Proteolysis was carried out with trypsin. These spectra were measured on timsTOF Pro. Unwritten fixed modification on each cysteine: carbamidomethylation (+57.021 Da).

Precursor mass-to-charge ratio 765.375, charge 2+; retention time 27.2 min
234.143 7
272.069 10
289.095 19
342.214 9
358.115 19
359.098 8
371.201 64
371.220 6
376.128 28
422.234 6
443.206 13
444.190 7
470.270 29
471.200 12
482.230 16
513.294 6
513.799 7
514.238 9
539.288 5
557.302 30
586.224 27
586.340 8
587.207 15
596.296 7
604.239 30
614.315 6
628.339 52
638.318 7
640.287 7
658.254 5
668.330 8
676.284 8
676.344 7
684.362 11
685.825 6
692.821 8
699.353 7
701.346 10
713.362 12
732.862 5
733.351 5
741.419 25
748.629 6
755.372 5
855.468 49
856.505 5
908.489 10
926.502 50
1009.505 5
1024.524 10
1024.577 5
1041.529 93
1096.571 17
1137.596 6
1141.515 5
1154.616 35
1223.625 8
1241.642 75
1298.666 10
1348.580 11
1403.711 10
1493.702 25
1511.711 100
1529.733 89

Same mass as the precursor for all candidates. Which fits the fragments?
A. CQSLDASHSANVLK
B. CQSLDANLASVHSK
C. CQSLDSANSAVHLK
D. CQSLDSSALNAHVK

The peptide is CQSLDANLASVHSK (B). Matched ions (b and y): 8 for A, 15 for B, 7 for C and 7 for D.

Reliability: 99%
Peak annotations:
234.143 → y2
371.201 → y3
470.270 → y4
557.302 → y5
628.339 → y6
741.419 → y7
371.220 → y7 2+
855.468 → y8
926.502 → y9
1041.529 → y10
1154.616 → y11
1241.642 → y12
289.095 → b2
376.128 → b3
604.239 → b5
539.288 → y5-H2O
908.489 → y9-H2O
1137.596 → y11-NH3
1223.625 → y12-H2O
676.344 → y13-H2O 2+
272.069 → b2-NH3
358.115 → b3-H2O
359.098 → b3-NH3
471.200 → b4-H2O
586.224 → b5-H2O
587.207 → b5-NH3
658.254 → b6-NH3
1141.515 → b11-H2O
640.287 → b12-NH3 2+
1529.733 → parent